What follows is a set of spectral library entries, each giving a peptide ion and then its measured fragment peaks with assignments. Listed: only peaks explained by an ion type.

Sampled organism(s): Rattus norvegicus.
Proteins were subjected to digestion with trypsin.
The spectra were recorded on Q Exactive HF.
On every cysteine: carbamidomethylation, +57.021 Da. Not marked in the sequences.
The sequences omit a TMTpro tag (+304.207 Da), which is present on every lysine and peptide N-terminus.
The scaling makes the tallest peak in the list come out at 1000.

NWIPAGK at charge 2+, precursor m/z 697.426
(159.092; 77) <immonium W>
(305.215; 502) <intact tag>
(419.258; 260) <b1>
(451.320; 736) <y1>
(508.341; 173) <y2>
(577.341; 181) <a2>
(605.337; 477) <b2>
(676.432; 1000) <y4>
(690.427; 148) <a3>
(718.421; 504) <b3>
(789.517; 140) <y5>
(943.536; 80) <b6>
(1393.847; 829) <prec>
Match confidence: 98%

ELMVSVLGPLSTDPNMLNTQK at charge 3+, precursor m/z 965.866
(155.081; 128) <int. GP>
(183.149; 166) <int. PL-CO>
(184.108; 37) <int. PN-CO>
(211.144; 88) <int. PL>
(212.103; 234) <int. PN>
(268.165; 116) <int. LGP>
(280.167; 55) <int. PLS-H2O>
(298.176; 90) <int. PLS>
(305.214; 64) <intact tag>
(327.130; 42) <int. DPN>
(343.143; 183) <int. PNM>
(355.199; 73) <int. GPLS>
(434.257; 162) <b1>
(451.320; 473) <y1>
(456.227; 50) <int. PNML>
(514.251; 158) <int. PLSTD>
(547.341; 280) <b2>
(562.352; 79) <y2-NH3>
(579.379; 291) <y2>
(650.387; 46) <a3>
(678.381; 682) <b3>
(680.426; 422) <y3>
(749.455; 57) <a4>
(776.457; 83) <y4-H2O>
(777.449; 878) <b4>
(794.469; 721) <y4>
(846.471; 854) <b5-H2O>
(864.481; 982) <b5>
(890.527; 65) <y5-NH3>
(907.553; 382) <y5>
(945.540; 889) <b6-H2O>
(963.550; 732) <b6>
(1038.593; 167) <y6>
(1048.644; 45) <a7>
(1076.635; 964) <b7>
(1133.655; 866) <b8>
(1152.637; 70) <y7>
(1231.678; 37) <y20^2>
(1232.665; 239) <y8-NH3>
(1249.689; 1000) <y8>
(1343.793; 104) <b10>
(1364.716; 144) <y9>
(1465.764; 99) <y10>
(1552.796; 90) <y11>
(1646.901; 109) <b13>
(1762.933; 83) <y13>
Match confidence: 99%

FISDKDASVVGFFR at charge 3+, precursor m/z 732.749
(120.081; 326) <immonium F>
(158.092; 66) <y1-NH3>
(175.119; 367) <y1>
(305.160; 129) <y2-NH3>
(305.214; 183) <intact tag>
(322.187; 66) <y2>
(424.288; 136) <a1>
(452.229; 45) <y3-NH3>
(452.282; 435) <b1>
(509.251; 53) <y4-NH3>
(526.277; 200) <y4>
(565.367; 206) <b2>
(625.346; 155) <y5>
(652.399; 61) <b3>
(715.410; 351) <y10^2>
(724.414; 86) <y6>
(767.426; 271) <b4>
(811.446; 142) <y7>
(882.483; 1000) <y8>
(997.509; 124) <y9>
(1199.727; 62) <b5>
(1314.755; 317) <b6>
(1385.793; 114) <b7>
(1454.814; 130) <b8-H2O>
(1472.824; 285) <b8>
(1553.882; 71) <b9-H2O>
(1571.892; 212) <b9>
(1631.871; 248) <y12>
(1670.960; 98) <b10>
(1727.981; 173) <b11>
(1744.954; 249) <y13>
Match confidence: 99%